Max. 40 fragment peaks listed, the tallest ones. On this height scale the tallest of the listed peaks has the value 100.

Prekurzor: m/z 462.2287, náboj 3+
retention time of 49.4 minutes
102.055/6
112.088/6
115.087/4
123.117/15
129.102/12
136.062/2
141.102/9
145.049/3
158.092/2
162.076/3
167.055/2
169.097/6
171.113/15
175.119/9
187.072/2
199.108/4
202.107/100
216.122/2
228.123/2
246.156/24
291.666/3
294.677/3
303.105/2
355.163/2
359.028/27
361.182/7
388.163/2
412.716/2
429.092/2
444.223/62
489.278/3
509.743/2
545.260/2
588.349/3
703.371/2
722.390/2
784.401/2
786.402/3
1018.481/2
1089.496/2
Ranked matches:
#1 PTPAGEEDVKDAR (98%)
Theoretical neutral mass: 1383.6630 Da | Matched intensity: 25% | Backbone bonds with an ion: 9 of 12 | Protein match: Glutamate-rich protein 1 (ERICH1, Q86X53) | Observed mass: 1383.664 Da | Stretches of unproven order: P1-T2, G5-E7
Peaks accounted for: [(175.119, "y1"), (246.156, "y2"), (361.182, "y3"), (489.278, "y4"), (588.349, "y5"), (294.677, "y5²⁺"), (703.371, "y6"), (1018.481, "y9"), (509.743, "y9²⁺"), (545.260, "y10²⁺"), (199.108, "b2"), (158.092, "y1-NH3"), (171.113, "a2"), (355.163, "PAGE internal"), (102.055, "immonium E"), (112.088, "immonium R-NH3")]

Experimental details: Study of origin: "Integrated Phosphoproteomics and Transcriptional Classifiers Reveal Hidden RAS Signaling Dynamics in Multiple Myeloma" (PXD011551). Taxon: Homo sapiens. Sample conditions: health: multiple myeloma; strain: MM.1S; extract: phosphopeptide enrichment (Fe3+-IMAC). Digested with trypsin. Note that the data were acquired on Q Exactive Plus with HCD fragmentation.